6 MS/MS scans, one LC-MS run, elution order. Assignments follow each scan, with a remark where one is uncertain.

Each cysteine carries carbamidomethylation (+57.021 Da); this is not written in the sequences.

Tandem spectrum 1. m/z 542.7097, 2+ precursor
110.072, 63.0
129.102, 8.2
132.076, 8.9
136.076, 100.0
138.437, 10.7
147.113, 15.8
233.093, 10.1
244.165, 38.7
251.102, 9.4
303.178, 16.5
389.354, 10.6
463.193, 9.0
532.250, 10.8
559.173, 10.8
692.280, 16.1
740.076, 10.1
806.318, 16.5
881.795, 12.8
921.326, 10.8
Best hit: YDNCNDAGR (0.95)
Assignments:
110.072, 63.0 [unassigned]
129.102, 8.2 [unassigned]
132.076, 8.9 [unassigned]
136.076, 100.0 [imm. Y]
138.437, 10.7 [unassigned]
147.113, 15.8 [unassigned]
233.093, 10.1 [unassigned]
244.165, 38.7 [unassigned]
251.102, 9.4 [a2]
303.178, 16.5 [y3]
389.354, 10.6 [unassigned]
463.193, 9.0 [unassigned]
532.250, 10.8 [y5]
559.173, 10.8 [unassigned]
692.280, 16.1 [y6]
740.076, 10.1 [unassigned]
806.318, 16.5 [y7]
881.795, 12.8 [unassigned]
921.326, 10.8 [unassigned]

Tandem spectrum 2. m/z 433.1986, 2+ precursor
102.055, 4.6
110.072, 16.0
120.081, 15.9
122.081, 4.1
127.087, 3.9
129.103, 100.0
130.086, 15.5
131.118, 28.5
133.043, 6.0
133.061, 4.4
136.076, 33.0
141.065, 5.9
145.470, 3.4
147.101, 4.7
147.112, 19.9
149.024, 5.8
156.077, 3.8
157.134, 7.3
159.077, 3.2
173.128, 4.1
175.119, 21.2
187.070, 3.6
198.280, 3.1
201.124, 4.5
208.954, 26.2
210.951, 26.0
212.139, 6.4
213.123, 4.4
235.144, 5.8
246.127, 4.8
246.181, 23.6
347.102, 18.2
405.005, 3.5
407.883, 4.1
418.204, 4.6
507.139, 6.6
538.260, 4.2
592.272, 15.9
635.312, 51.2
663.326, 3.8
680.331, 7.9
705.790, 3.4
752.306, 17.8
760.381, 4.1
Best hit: unassigned

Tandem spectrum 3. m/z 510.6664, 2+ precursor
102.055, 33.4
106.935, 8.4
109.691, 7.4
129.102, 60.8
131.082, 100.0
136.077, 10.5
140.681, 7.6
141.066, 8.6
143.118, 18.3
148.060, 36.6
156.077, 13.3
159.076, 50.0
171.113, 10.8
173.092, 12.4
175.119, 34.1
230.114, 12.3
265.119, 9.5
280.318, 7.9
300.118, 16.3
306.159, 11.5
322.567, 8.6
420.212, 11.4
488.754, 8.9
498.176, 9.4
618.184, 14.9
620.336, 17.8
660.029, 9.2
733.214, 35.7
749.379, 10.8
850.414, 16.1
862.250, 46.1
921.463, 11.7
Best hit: unknown

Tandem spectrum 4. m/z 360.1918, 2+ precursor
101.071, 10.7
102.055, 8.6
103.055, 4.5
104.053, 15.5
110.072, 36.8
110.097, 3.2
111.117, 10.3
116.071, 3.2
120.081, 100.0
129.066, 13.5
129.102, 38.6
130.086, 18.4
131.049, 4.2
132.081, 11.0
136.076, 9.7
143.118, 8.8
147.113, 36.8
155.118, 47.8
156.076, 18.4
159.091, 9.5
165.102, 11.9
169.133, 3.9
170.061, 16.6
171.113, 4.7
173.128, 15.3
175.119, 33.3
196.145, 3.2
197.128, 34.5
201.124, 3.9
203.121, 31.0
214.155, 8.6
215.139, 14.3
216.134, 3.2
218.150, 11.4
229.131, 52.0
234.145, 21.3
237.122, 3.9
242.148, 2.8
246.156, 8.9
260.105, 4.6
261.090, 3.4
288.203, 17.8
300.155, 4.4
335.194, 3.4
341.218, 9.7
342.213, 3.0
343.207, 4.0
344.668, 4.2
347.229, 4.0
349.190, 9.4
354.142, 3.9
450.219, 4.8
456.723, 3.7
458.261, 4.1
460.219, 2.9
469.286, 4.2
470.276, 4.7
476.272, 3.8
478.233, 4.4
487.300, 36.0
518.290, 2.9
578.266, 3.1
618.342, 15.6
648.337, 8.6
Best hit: AGLEMAK (0.90)
Assignments:
101.071, 10.7 [a2]
102.055, 8.6 [imm. E]
103.055, 4.5 [unassigned]
104.053, 15.5 [imm. M]
110.072, 36.8 [unassigned]
110.097, 3.2 [unassigned]
111.117, 10.3 [unassigned]
116.071, 3.2 [unassigned]
120.081, 100.0 [unassigned]
129.066, 13.5 [b2]
129.102, 38.6 [y1-H2O]
130.086, 18.4 [y1-NH3]
131.049, 4.2 [unassigned]
132.081, 11.0 [unassigned]
136.076, 9.7 [unassigned]
143.118, 8.8 [unassigned]
147.113, 36.8 [y1]
155.118, 47.8 [unassigned]
156.076, 18.4 [unassigned]
159.091, 9.5 [unassigned]
165.102, 11.9 [unassigned]
169.133, 3.9 [unassigned]
170.061, 16.6 [unassigned]
171.113, 4.7 [unassigned]
173.128, 15.3 [unassigned]
175.119, 33.3 [unassigned]
196.145, 3.2 [unassigned]
197.128, 34.5 [unassigned]
201.124, 3.9 [y2-NH3]
203.121, 31.0 [unassigned]
214.155, 8.6 [a3]
215.139, 14.3 [unassigned]
216.134, 3.2 [unassigned]
218.150, 11.4 [y2]
229.131, 52.0 [unassigned]
234.145, 21.3 [unassigned]
237.122, 3.9 [unassigned]
242.148, 2.8 [b3]
246.156, 8.9 [unassigned]
260.105, 4.6 [unassigned]
261.090, 3.4 [unassigned]
288.203, 17.8 [unassigned]
300.155, 4.4 [unassigned]
335.194, 3.4 [unassigned]
341.218, 9.7 [unassigned]
342.213, 3.0 [unassigned]
343.207, 4.0 [unassigned]
344.668, 4.2 [unassigned]
347.229, 4.0 [unassigned]
349.190, 9.4 [y3]
354.142, 3.9 [unassigned]
450.219, 4.8 [unassigned]
456.723, 3.7 [unassigned]
458.261, 4.1 [unassigned]
460.219, 2.9 [y4-H2O]
469.286, 4.2 [unassigned]
470.276, 4.7 [unassigned]
476.272, 3.8 [unassigned]
478.233, 4.4 [y4]
487.300, 36.0 [unassigned]
518.290, 2.9 [unassigned]
578.266, 3.1 [unassigned]
618.342, 15.6 [unassigned]
648.337, 8.6 [y6]

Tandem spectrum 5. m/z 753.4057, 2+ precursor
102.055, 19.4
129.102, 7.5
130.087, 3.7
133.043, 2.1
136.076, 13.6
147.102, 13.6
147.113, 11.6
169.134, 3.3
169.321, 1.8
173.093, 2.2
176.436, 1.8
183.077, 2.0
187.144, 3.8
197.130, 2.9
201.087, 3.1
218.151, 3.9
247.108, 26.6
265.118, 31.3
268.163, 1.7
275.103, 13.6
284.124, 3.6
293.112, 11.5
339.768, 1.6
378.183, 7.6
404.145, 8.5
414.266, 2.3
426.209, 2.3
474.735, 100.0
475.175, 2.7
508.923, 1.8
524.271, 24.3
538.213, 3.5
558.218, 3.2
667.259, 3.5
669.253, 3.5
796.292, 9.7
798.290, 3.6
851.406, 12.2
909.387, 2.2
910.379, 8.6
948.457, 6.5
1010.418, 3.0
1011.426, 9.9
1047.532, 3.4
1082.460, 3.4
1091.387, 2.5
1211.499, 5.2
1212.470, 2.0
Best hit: no confident match

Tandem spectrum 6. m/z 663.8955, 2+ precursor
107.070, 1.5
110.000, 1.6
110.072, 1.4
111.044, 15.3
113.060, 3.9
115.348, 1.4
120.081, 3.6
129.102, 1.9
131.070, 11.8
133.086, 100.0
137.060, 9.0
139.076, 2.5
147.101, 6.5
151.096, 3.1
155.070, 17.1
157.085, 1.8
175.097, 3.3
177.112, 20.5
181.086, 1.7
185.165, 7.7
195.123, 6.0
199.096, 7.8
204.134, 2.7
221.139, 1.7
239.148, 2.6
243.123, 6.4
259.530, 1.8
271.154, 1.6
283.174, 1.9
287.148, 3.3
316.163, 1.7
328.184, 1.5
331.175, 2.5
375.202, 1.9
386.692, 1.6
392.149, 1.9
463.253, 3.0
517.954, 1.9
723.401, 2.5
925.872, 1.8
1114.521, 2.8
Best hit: no confident match

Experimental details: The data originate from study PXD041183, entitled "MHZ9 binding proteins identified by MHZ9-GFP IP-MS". Biological source: Oryza sativa. The study identifies proteins that bind the rice protein MHZ9 by immunoprecipitation and mass spectrometry. Ethylene-treated etiolated seedlings expressing GFP-MHZ9 were to be compared with wild-type seedlings as negative control. Seedlings treated with ethylene, proteins extracted in NP-40 IP buffer, GFP-Trap bead immunoprecipitation, elution in SDS loading buffer; LC-MS/MS on a Q Exactive. Recorded for this sample: material: etiolated seedlings; treatment: ethylene; dose: 10 μL/L; time: 8 h ethylene, 2-day-old seedlings; extract: GFP-Trap immunoprecipitation. The digestion used trypsin. Spectra were acquired on Q Exactive.